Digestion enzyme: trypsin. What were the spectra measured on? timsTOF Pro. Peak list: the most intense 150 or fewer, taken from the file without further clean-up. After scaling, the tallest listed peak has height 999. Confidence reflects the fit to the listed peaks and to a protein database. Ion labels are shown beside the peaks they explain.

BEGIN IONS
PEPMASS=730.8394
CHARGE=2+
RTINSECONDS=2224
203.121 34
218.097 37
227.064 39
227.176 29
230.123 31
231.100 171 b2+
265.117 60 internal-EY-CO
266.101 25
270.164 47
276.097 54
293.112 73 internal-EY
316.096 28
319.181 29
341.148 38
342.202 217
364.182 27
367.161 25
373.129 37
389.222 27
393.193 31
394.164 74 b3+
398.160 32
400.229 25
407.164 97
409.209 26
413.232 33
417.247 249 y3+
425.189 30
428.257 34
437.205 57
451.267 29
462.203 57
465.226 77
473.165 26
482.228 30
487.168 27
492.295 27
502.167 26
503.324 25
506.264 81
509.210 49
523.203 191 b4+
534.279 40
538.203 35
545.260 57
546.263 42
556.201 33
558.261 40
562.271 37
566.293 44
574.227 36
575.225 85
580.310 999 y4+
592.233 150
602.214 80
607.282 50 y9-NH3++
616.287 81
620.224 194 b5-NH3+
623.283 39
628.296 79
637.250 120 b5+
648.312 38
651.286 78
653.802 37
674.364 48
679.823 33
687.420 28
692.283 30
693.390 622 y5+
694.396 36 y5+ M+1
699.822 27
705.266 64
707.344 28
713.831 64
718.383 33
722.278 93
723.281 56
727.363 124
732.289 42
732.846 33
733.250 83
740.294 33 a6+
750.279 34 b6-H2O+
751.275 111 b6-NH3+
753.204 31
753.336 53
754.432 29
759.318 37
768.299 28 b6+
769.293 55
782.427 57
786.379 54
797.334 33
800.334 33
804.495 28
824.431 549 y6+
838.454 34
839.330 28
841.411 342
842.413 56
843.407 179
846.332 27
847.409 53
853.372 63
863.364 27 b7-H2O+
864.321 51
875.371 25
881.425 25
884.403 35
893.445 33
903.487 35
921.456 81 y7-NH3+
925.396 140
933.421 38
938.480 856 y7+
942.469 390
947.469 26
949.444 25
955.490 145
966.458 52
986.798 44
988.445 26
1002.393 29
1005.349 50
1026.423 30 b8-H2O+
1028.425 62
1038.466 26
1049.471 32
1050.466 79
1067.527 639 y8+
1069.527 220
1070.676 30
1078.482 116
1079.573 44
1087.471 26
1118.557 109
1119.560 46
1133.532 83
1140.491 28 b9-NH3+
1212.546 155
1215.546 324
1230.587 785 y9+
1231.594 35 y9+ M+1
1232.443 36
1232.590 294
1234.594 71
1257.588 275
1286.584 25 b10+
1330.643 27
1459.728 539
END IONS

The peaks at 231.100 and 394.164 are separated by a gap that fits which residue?
The interval measures 163.064 and matches tyrosine (Y), residue mass 163.063.

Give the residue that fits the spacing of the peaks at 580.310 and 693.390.
Gap: 113.080 | Match: leucine or isoleucine (L/I) | Residue mass: 113.084

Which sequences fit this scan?
TEYENMLYLER
Match probability: 99%

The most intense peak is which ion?
The ion y4+ gives the peak at m/z 580.310; it corresponds to the last 4 residues (YLER), charge 1+.